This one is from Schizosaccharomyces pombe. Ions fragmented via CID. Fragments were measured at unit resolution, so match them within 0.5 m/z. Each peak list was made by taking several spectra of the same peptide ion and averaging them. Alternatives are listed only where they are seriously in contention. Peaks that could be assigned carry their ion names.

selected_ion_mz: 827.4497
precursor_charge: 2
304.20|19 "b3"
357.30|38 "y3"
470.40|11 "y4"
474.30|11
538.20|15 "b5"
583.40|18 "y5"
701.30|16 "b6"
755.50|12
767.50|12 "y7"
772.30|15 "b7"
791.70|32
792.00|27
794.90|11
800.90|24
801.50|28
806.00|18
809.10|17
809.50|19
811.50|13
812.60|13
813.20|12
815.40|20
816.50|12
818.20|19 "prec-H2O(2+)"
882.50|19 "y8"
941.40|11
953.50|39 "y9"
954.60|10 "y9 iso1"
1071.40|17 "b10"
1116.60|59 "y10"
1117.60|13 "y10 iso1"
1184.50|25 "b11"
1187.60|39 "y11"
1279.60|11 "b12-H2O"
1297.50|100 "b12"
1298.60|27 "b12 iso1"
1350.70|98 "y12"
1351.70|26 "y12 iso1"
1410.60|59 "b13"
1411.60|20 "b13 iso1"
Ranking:
1. M(ox)GVYAYADALLIIPK [0.99]
Mods: oxidation on M1
Molecular formula: C78H124N16O21S
Calculated monoisotopic mass: 1652.8848 Da
Share of listed intensity explained: 72%
Backbone bonds with an ion: 10 of 14
Organism: Schizosaccharomyces pombe